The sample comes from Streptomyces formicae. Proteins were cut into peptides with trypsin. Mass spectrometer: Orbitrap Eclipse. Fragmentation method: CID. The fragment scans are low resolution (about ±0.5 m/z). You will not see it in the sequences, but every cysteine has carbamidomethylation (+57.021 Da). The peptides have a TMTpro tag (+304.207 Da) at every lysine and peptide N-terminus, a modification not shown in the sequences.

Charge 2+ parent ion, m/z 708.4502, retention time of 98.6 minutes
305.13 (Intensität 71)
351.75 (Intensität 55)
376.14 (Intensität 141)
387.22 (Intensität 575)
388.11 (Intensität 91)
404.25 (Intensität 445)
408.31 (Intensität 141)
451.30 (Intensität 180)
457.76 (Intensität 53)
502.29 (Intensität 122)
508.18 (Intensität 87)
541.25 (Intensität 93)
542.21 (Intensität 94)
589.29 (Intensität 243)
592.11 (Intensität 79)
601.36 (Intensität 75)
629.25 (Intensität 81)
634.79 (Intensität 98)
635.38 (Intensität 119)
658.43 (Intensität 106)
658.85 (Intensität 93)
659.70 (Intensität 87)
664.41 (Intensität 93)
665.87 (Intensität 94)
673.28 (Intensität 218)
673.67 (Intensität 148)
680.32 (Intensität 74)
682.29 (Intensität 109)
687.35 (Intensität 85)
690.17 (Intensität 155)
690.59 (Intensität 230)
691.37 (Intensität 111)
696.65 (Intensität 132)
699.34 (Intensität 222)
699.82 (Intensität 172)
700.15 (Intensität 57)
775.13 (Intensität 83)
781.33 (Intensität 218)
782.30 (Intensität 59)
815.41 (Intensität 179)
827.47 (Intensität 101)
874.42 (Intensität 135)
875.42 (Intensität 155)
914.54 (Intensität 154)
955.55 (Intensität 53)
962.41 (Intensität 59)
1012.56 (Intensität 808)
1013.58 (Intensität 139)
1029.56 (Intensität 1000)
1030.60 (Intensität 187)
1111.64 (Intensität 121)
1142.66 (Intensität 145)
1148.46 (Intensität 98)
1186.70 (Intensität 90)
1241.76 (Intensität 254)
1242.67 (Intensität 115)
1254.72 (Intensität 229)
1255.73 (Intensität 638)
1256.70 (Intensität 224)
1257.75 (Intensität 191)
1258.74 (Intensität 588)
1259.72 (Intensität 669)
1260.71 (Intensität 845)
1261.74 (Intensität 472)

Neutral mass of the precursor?
1414.886 Da, which is the difference m/z − 1.00728 multiplied by 2.

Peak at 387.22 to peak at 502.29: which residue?
A gap of 115.07 fits aspartate (D), residue mass 115.03.

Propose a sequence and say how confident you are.
VGQLLVDIVR [very strong, 99%]

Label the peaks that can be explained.
376.14 → a1
387.22 → y3
388.11 → y3 13C
404.25 → b1
502.29 → y4
589.29 → b3
601.36 → y5
699.34 → precursor-H2O++
815.41 → b5
827.47 → y7
914.54 → b6
955.55 → y8
1012.56 → y9
1013.58 → y9 13C
1029.56 → b7
1030.60 → b7 13C
1142.66 → b8
1241.76 → b9
1242.67 → b9 13C

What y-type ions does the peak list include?
y3, y4, y5, y7, y8 and y9.

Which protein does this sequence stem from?
Transcriptional regulator, TetR family (KY5_0865c, A0A291Q2Y4), residues 139 to 148.

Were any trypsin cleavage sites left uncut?
Zero missed sites.